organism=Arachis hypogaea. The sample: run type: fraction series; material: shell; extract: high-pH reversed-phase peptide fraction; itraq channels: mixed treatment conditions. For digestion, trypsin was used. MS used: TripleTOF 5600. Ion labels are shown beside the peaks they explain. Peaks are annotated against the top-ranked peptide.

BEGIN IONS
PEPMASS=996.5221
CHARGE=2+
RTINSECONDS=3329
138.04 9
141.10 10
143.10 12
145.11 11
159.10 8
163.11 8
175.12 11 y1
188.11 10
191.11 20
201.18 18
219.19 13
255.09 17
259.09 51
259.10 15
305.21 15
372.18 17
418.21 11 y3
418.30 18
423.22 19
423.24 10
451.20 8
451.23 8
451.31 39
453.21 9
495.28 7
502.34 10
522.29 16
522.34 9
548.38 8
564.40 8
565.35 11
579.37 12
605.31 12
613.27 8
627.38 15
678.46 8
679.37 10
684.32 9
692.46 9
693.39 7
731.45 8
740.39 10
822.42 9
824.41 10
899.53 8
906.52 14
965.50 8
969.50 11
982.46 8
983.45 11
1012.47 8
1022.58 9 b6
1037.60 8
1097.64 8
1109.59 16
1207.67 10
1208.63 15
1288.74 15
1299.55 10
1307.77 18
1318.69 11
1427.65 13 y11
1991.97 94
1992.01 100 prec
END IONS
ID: [+304.2054]-FLQSLEFFEENER
Certainty: 0.90
Calculated monoisotopic mass: 1990.9943 Da
Precursor mass error: +17.7 ppm
Explained intensity: 15%
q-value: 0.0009
Protein match: W2 domain-containing protein (Ahy_A09g043915, A0A445BJG7)
Species: Arachis hypogaea
Precursor neutral mass: 1991.030 Da
Order not fixed by the main ion series: F1-L2, Q3-E6, F7-E10, N11-E12